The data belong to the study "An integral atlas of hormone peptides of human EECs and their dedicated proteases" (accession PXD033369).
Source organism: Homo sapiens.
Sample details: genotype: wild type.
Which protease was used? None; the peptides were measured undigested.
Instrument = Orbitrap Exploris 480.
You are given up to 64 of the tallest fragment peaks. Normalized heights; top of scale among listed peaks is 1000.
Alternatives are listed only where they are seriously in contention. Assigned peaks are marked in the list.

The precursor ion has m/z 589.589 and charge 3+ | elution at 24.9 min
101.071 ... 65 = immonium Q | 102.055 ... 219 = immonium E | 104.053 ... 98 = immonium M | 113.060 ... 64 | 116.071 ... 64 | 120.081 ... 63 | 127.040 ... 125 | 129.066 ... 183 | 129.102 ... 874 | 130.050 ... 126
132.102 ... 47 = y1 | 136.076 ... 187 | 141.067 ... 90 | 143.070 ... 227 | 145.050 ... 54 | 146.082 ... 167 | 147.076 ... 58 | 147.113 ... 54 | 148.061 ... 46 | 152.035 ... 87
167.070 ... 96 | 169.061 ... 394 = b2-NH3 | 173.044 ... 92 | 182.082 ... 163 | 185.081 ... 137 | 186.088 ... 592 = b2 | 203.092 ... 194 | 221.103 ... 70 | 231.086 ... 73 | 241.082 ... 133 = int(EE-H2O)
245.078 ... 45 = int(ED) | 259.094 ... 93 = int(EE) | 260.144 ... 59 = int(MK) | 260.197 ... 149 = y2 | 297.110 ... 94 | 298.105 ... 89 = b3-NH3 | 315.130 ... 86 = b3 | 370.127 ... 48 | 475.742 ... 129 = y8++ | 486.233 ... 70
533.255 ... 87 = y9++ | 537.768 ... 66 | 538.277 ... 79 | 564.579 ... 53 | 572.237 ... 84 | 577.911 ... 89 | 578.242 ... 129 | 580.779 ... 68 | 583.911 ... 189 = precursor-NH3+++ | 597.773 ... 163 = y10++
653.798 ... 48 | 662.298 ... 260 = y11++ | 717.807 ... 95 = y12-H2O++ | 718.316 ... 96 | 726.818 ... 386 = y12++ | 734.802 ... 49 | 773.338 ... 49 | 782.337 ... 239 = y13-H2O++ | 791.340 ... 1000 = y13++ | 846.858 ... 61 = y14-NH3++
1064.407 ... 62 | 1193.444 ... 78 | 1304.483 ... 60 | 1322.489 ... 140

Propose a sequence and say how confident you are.
  GQEEEEDNRDSSMKL (firm)

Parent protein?
Chromogranin-A (CHGA, P10645), residues 360 to 374.

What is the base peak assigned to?
The peak at m/z 791.340 is the ion y13++, which here means the last 13 residues (EEEEDNRDSSMKL), charge 2+.

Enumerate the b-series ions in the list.
b2 and b3.